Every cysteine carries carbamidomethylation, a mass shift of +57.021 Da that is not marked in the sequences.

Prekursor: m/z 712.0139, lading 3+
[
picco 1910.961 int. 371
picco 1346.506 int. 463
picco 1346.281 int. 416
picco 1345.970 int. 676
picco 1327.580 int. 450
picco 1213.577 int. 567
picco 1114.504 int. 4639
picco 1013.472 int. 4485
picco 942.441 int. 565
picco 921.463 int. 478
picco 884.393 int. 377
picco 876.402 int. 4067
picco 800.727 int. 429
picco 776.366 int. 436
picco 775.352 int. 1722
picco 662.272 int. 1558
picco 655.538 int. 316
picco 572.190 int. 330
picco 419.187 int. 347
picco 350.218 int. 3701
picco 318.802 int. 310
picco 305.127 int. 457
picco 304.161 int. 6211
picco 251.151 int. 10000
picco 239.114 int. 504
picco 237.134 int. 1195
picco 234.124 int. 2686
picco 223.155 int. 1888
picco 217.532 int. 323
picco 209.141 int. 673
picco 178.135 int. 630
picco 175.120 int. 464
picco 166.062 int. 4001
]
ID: IHVQGSNANVTHTINEDER - high
Mods: none; Formula: C87H140N30O33; Bond coverage: 11 of 18; From protein: Fimbrin (BJF96_g999, A0A2J8DWM2); Location: 125-143
Annotation: 175.120 is y1, 209.141 is int(HV-CO), 223.155 is a2, 237.134 is int(HV), 239.114 is int(TH), 251.151 is b2, 304.161 is y2, 350.218 is b3, 419.187 is y3, 662.272 is y5, 775.352 is y6, 876.402 is y7, 884.393 is y16-NH3++, 921.463 is b9, 942.441 is y17++, 1013.472 is y8, 1114.504 is y9, 1213.577 is y10

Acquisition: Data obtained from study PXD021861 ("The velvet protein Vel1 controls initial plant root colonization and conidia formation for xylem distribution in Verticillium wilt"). Species: Verticillium dahliae JR2. The digest was prepared with trypsin. Spectra from Q Exactive HF. Fragments with a clear isotope pattern were recalculated as singly charged ions.